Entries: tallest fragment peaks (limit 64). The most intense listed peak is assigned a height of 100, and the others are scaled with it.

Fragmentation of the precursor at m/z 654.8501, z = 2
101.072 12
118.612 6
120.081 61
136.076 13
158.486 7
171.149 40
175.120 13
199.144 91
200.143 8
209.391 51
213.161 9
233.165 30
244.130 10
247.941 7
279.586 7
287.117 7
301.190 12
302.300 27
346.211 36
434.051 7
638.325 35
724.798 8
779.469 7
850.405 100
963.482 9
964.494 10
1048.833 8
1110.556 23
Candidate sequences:
1. VVFIPDYNVSR [near certain]
PTMs: none; Chemical formula: C61H93N15O17; Calculated monoisotopic mass: 1307.6874 Da; Precursor mass error: -1.3 ppm; Explained intensity: 66%; Bond coverage: 5 of 10; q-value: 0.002; Precursor neutral mass: 1307.686 Da
Assigned peaks: 175.120 is y1 +R, 638.325 is y5, 850.405 is y7 +PD, 963.482 is y8 +I, 1110.556 is y9 +F, 199.144 is b2 +VV, 346.211 is b3 +F, 171.149 is a2, 120.081 is imm F, 136.076 is imm Y, 964.494 is y8 iso1

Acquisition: Species listed for the study: Hordeum vulgare and Rhizopus arrhizus. The sample: treatment: solid-state fermentation with Rhizopus oryzae; material: brewer's spent grain. The peptides come from proteins digested with trypsin. The instrument in this experiment was Q Exactive HF; ions were fragmented by HCD.